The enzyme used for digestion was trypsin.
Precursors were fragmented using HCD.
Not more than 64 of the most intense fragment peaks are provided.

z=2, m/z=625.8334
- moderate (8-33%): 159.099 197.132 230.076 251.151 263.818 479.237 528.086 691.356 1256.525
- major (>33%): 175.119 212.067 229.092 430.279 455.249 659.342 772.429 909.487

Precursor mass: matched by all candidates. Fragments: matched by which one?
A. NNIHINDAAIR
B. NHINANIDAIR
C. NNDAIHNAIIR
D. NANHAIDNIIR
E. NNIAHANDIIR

Answer: A

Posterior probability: 99%
Identified fragments: [(175.119, "y1+"), (212.067, "b2-NH3+"), (229.092, "b2+"), (230.076, "int ND"), (251.151, "int IH"), (430.279, "y4+"), (455.249, "y8++"), (479.237, "b4+"), (659.342, "y6+"), (772.429, "y7+"), (909.487, "y8+")]